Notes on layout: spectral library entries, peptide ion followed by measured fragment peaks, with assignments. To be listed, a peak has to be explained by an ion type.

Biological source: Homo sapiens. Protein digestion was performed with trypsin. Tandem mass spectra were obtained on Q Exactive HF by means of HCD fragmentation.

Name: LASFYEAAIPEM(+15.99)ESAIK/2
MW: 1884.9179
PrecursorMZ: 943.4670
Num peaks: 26
136.076 24 imm Y
147.113 8 y1
185.129 13 b2
254.150 12 b3-H2O
272.162 11 b3
293.113 7 int. YE
364.151 7 int. YEA
401.218 7 b4-H2O
503.181 7 int. PEM(+15.99)E
661.248 10 int. PEM(+15.99)ESA
694.343 8 y6
764.361 8 b7-H2O
782.373 7 b7
853.409 9 b8
856.442 58 y8-CH4SO
920.441 100 y8
934.948 16 p-NH3^2
969.527 12 y9-CH4SO
1033.522 25 y9
1040.564 14 y10-CH4SO
1104.561 20 y10
1111.603 12 y11-CH4SO
1175.595 19 y11
1240.641 10 y12-CH4SO
1304.643 14 y12
1467.711 7 y13
How sure: confident